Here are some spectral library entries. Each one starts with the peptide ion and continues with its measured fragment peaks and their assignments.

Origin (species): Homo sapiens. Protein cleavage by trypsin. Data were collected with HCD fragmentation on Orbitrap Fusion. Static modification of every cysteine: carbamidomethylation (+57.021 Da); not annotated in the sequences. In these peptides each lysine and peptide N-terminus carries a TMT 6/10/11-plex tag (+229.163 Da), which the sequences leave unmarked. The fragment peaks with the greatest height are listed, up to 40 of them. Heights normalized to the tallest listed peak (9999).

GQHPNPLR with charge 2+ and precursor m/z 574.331
moz:110.071 ab:1191 id:Imm-H
moz:173.459 ab:1266
moz:175.119 ab:5944 id:y1
moz:183.149 ab:499 id:int PL-28
moz:211.144 ab:573 id:int PL
moz:212.103 ab:559 id:int PN
moz:230.170 ab:2160 id:tag ion
moz:248.181 ab:988
moz:287.192 ab:1024 id:b1
moz:325.224 ab:506
moz:368.230 ab:2825 id:y3-17
moz:382.206 ab:2874 id:b5(2+)
moz:385.256 ab:1571 id:y3
moz:387.254 ab:982 id:a2
moz:415.250 ab:3045 id:b2
moz:430.733 ab:1190 id:b6(2+)
moz:473.279 ab:796
moz:482.272 ab:1111 id:y4-17
moz:487.275 ab:897 id:b7(2+)
moz:524.315 ab:2999 id:a3
moz:544.315 ab:637
moz:544.815 ab:693
moz:552.310 ab:7433 id:b3
moz:565.327 ab:1546 id:prec-18(2+)
moz:565.819 ab:4725 id:prec-17(2+)
moz:579.326 ab:1296 id:y5-17
moz:596.352 ab:5216 id:y5
moz:631.400 ab:1033
moz:674.870 ab:548
moz:733.412 ab:2104 id:y6
moz:763.406 ab:4976 id:b5
moz:861.469 ab:1037 id:y7
moz:918.491 ab:1797
moz:945.547 ab:1945 id:a7
moz:972.508 ab:597
moz:973.545 ab:2791 id:b7
moz:975.504 ab:649
moz:989.529 ab:5236
moz:990.529 ab:9999
moz:993.537 ab:6624
Posterior probability: 99%

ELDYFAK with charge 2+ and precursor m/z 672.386
moz:110.071 ab:1335
moz:120.081 ab:1492 id:Imm-F
moz:136.076 ab:1261 id:Imm-Y
moz:147.076 ab:950
moz:173.149 ab:988
moz:173.459 ab:6674
moz:175.119 ab:1492
moz:230.170 ab:9544 id:tag ion
moz:248.181 ab:2877
moz:331.218 ab:1882 id:a1
moz:343.255 ab:995
moz:359.212 ab:4020 id:b1
moz:376.275 ab:5460 id:y1
moz:447.313 ab:2950 id:y2
moz:472.296 ab:1761 id:b2
moz:525.324 ab:8886
moz:561.358 ab:927
moz:587.324 ab:9554 id:b3
moz:594.383 ab:2023 id:y3
moz:598.856 ab:1384
moz:640.893 ab:1553
moz:663.381 ab:2089 id:prec-18(2+)
moz:699.494 ab:847
moz:722.390 ab:834 id:a4
moz:750.385 ab:2075 id:b4
moz:757.444 ab:8314 id:y4
moz:815.518 ab:1171
moz:872.473 ab:2329 id:y5
moz:897.458 ab:2758 id:b5
moz:929.514 ab:1063
moz:968.491 ab:2396 id:b6
moz:985.557 ab:2631 id:y6
moz:1049.642 ab:1105
moz:1114.605 ab:1874
moz:1169.618 ab:1116
moz:1171.627 ab:1352
moz:1185.641 ab:4339
moz:1186.636 ab:7651
moz:1187.639 ab:8172
moz:1189.643 ab:9999
Posterior probability: 99%

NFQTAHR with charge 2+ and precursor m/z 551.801
moz:110.071 ab:4245 id:Imm-H
moz:112.087 ab:864 id:Imm-R-17
moz:158.092 ab:1068 id:y1-17
moz:167.055 ab:1029
moz:173.457 ab:4176
moz:175.119 ab:9999 id:y1
moz:225.043 ab:1077
moz:226.043 ab:853
moz:230.170 ab:4479 id:tag ion
moz:239.095 ab:2873
moz:241.092 ab:777
moz:248.181 ab:3109
moz:295.151 ab:1799 id:y2-17
moz:299.062 ab:772
moz:312.178 ab:904 id:y2
moz:344.213 ab:1889 id:b1
moz:444.285 ab:1599
moz:464.744 ab:929 id:b6(2+)
moz:487.258 ab:2279
moz:519.258 ab:1763
moz:519.311 ab:900
moz:521.785 ab:3562
moz:529.789 ab:1339
moz:542.795 ab:1908 id:prec-18(2+)
moz:543.288 ab:9369 id:prec-17(2+)
moz:612.321 ab:1081 id:y5
moz:619.340 ab:1970 id:b3
moz:720.389 ab:3178 id:b4
moz:759.392 ab:2298 id:y6
moz:763.430 ab:916 id:a5
moz:791.427 ab:7316 id:b5
moz:873.429 ab:2119
moz:900.495 ab:2001 id:a6
moz:901.486 ab:1026
moz:927.452 ab:796
moz:928.487 ab:3554 id:b6
moz:930.450 ab:821
moz:944.463 ab:3082
moz:945.466 ab:7291
moz:946.471 ab:8124
Posterior probability: 99%